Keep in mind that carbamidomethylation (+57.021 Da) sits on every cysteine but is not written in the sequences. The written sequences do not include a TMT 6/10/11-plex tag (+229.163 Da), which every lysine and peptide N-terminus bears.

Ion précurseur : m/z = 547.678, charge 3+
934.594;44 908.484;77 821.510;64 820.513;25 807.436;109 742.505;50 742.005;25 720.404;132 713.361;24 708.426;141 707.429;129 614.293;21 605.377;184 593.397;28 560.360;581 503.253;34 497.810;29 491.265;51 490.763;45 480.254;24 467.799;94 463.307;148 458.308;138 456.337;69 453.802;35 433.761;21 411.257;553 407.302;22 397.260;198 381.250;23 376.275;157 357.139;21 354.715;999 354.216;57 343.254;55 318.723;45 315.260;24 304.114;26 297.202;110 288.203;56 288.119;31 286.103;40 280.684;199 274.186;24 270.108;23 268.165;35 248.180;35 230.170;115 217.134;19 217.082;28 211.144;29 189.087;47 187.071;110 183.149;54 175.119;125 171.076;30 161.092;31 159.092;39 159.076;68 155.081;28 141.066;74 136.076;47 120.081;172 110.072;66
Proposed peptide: ILHDLLFPSK, probability 0.99
Calculated mass: 1640.0067 Da
Intensity explained: 62%
Taxon: Oceanidesulfovibrio marinus
Stretches of unproven order: none
Peak identities:
934.594;44(b6) 908.484;77(none) 821.510;64(b5) 820.513;25(y5) 807.436;109(none) 742.505;50(none) 742.005;25(none) 720.404;132(none) 713.361;24(none) 708.426;141(b4) 707.429;129(y4) 614.293;21(none) 605.377;184(none) 593.397;28(b3) 560.360;581(y3) 503.253;34(none) 497.810;29(none) 491.265;51(none) 490.763;45(none) 480.254;24(none) 467.799;94(b6++) 463.307;148(y2) 458.308;138(none) 456.337;69(b2) 453.802;35(none) 433.761;21(none) 411.257;553(b5++) 407.302;22(none) 397.260;198(none) 381.250;23(none) 376.275;157(y1) 357.139;21(none) 354.715;999(b4++) 354.216;57(y4++) 343.254;55(b1) 318.723;45(none) 315.260;24(a1) 304.114;26(none) 297.202;110(b3++) 288.203;56(none) 288.119;31(none) 286.103;40(none) 280.684;199(y3++) 274.186;24(none) 270.108;23(none) 268.165;35(none) 248.180;35(none) 230.170;115(intact tag) 217.134;19(none) 217.082;28(none) 211.144;29(none) 189.087;47(none) 187.071;110(none) 183.149;54(none) 175.119;125(none) 171.076;30(none) 161.092;31(none) 159.092;39(none) 159.076;68(none) 155.081;28(none) 141.066;74(none) 136.076;47(none) 120.081;172(imm F) 110.072;66(imm H)

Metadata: Sample from Oceanidesulfovibrio marinus. Conditions of this sample: run type: fraction series; strain: CS1; material: cells. Proteolysis: trypsin. MS instrument: Q Exactive Plus | fragmentation: HCD.